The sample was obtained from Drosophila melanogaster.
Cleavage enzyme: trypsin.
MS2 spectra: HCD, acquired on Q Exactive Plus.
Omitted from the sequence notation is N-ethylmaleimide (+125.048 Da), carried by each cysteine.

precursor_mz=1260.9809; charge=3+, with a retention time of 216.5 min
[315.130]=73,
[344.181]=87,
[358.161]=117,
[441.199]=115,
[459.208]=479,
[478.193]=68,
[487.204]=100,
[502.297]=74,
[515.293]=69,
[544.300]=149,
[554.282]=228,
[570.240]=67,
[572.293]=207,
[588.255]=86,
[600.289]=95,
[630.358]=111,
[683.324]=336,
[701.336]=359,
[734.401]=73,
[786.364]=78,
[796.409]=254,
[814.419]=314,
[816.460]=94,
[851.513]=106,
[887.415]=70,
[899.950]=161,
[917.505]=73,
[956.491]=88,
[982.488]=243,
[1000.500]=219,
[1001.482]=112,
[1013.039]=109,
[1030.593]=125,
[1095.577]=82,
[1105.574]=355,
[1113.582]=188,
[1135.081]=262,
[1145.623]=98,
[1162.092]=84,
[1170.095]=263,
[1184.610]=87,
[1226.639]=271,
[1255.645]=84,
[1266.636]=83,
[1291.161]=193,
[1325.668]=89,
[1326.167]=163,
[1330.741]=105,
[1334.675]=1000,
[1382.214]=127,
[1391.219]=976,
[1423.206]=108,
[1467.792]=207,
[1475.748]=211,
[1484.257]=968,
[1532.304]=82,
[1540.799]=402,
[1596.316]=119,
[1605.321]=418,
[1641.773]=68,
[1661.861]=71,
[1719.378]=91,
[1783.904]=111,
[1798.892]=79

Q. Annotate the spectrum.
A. 502.297 is y4; 630.358 is y5 +Q; 816.460 is y7 +SV; 917.505 is y8 +T; 1030.593 is y9 +L; 1145.623 is y10 +D; 1330.741 is y12 +GK; 1467.792 is y13 +H; 734.401 is y13^2; 1798.892 is y16 +SED; 899.950 is y16^2; 956.491 is y17^2 +L; 1013.039 is y18^2 +L; 1105.574 is y20^2 +GQ; 1170.095 is y21^2 +E; 1226.639 is y22^2 +I; 1291.161 is y23^2 +E; 1334.675 is y24^2 +S; 1391.219 is y25^2 +L; 1484.257 is y26^2 +W; 1540.799 is y27^2 +L; 1605.321 is y28^2 +E; 1661.861 is y29^2 +I; 1719.378 is y30^2 +D; 1783.904 is y31^2 +E; 344.181 is b3 +TIE; 459.208 is b4 +D; 572.293 is b5 +I; 701.336 is b6 +E; 814.419 is b7 +L; 1000.500 is b8 +W; 1113.582 is b9 +L; 1325.668 is y24-H2O^2; 1326.167 is y24-NH3^2; 1382.214 is y25-H2O^2; 1475.748 is y26-NH3^2; 1596.316 is y28-H2O^2; 441.199 is b4-H2O; 554.282 is b5-H2O; 683.324 is b6-H2O; 796.409 is b7-H2O; 982.488 is b8-H2O; 1095.577 is b9-H2O; 544.300 is a5; 315.130 is EGQ internal; 358.161 is IED internal; 487.204 is EDIE internal

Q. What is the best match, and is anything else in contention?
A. TIEDIELWLSEIEGQLLSEDHGKDLTSVQNLQK
Estimated confidence: 0.99